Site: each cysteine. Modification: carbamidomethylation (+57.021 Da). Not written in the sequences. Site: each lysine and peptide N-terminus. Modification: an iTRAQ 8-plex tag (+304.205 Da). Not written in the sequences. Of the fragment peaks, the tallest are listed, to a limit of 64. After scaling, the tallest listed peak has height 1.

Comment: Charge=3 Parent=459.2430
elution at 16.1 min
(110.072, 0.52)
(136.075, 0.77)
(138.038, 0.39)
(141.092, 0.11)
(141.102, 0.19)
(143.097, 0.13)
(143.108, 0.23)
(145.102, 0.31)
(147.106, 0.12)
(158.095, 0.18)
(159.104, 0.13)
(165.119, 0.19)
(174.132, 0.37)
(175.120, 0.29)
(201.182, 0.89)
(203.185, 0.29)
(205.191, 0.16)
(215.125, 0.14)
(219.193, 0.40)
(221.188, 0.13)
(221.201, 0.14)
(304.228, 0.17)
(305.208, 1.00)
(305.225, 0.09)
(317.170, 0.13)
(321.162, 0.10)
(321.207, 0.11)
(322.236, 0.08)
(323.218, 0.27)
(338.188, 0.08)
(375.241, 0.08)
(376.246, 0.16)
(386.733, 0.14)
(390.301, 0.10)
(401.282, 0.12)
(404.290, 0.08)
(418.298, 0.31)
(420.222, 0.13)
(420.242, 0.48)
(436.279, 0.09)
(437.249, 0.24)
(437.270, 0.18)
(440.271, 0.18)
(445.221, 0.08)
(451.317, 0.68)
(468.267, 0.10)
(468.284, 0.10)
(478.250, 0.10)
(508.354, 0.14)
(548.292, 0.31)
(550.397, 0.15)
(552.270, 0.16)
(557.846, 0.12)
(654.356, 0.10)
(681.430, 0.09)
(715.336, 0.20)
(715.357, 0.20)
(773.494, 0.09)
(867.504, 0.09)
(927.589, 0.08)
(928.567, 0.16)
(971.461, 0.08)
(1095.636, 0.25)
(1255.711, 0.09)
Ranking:
#1 DQIYDVYR | 0.99
Monoisotopic mass: 1374.7086 Da | Precursor mass error: -1.1 ppm | Explained intensity: 21% | Observed mass: 1374.707 Da
Peak identities:
- immonium Y, 136.075
- b1, 420.242
- b2, 548.292
- y1, 175.120
- y3, 437.249
- y5, 715.336
- y1-NH3, 158.095
- y4, 552.270
- y3-NH3, 420.222
- y2, 338.188

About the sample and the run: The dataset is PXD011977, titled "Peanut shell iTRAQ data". Material from Arachis hypogaea was analysed. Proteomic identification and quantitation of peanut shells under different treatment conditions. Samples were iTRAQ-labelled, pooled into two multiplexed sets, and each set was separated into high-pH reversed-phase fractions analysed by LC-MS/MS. Digestion of the proteins employed trypsin. Which instrument? TripleTOF 5600.